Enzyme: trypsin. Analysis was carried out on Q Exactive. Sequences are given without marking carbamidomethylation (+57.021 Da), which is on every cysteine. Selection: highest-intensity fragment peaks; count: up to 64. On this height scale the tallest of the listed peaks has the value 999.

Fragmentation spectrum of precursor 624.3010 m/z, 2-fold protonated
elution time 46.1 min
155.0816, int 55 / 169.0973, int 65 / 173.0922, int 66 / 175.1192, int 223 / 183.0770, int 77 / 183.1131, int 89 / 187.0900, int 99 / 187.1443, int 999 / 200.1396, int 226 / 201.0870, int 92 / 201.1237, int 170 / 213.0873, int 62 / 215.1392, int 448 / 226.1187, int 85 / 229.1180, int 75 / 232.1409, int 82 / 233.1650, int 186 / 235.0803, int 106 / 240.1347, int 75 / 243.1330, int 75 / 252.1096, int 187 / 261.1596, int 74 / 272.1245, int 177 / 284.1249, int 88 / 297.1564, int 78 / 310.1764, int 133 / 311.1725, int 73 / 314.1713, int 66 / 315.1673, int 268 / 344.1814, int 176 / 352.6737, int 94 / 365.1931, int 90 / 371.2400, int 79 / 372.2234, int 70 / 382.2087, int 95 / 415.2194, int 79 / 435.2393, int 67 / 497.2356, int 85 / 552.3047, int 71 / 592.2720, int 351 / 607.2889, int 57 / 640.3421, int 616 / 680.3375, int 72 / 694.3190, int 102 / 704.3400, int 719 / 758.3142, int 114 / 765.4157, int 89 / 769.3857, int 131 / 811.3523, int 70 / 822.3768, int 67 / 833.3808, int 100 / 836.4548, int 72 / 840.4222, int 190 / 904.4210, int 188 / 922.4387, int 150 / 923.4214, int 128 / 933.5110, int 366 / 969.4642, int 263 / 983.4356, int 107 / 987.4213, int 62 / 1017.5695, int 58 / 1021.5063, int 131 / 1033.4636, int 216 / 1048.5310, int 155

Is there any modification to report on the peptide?
The answer is yes: oxidation on M9.

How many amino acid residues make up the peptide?
Residue count: 11.

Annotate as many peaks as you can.
175.1192 -> y_1; 435.2393 -> y_3; 607.2889 -> y_5; 704.3400 -> y_6; 352.6737 -> y_6++; 833.3808 -> y_7; 904.4210 -> y_8; 1033.4636 -> y_9; 215.1392 -> b_2; 344.1814 -> b_3; 415.2194 -> b_4; 371.2400 -> y_3-CH4SO; 640.3421 -> y_6-CH4SO; 769.3857 -> y_7-CH4SO; 840.4222 -> y_8-CH4SO; 969.4642 -> y_9-CH4SO; 187.1443 -> a_2; 284.1249 -> int. EPG; 314.1713 -> int. LEA

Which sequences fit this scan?
TLEAEPGDM(ox)IR
Estimated confidence: 99%